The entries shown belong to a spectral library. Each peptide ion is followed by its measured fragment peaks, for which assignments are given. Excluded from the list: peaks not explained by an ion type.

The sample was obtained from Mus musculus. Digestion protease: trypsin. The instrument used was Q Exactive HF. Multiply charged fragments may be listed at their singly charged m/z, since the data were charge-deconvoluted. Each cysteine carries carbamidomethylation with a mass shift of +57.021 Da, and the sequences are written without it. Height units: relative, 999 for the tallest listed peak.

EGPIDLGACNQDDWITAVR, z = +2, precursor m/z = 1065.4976
155.0800 94 internal GP
175.1181 423 y1
266.1123 421 b3-H2O
268.1647 189 internal GPI
274.1866 181 y2
289.0955 282 internal GAC
326.1708 682 internal PID
345.2227 301 y3
379.1977 321 b4-H2O
446.2698 783 y4
494.2262 719 b5-H2O
559.3566 291 y5
625.3143 174 b6
664.3308 191 b7-H2O
745.4358 886 y6
860.4590 568 y7
975.4860 160 y8
1103.5548 134 y9
1217.5790 314 y10
1377.6147 691 y11
1448.6456 332 y12
1505.6836 999 y13
1618.7428 240 y14
1733.7939 274 y15
How sure: firm

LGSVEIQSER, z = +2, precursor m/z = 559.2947
84.0441 123 imm E-H2O
86.0962 999 imm L/I
101.0707 140 imm Q
102.0547 64 imm E
143.1178 86 a2
171.1120 189 b2
175.1183 226 y1
240.1336 146 b3-H2O
258.1432 132 b3
391.1924 155 y3
519.2505 169 y4
632.3347 271 y5
761.3738 354 y6
860.4354 51 y7
1004.4879 71 y9
How sure: firm

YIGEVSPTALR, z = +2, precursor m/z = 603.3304
84.0439 87 imm E-H2O
86.0960 561 imm L/I
102.0544 36 imm E
136.0751 999 imm Y
171.1118 37 internal IG
175.1182 118 y1
185.0910 65 internal SP
187.0708 46 internal GE
249.1583 964 a2
277.1535 154 b2
286.1384 49 internal GEV
300.1546 37 internal IGE
334.1752 69 b3
435.2204 34 a4
463.2148 40 b4
557.3380 161 y5
644.3687 328 y6
743.4366 251 y7
872.4731 56 y8
929.4991 776 y9
How sure: firm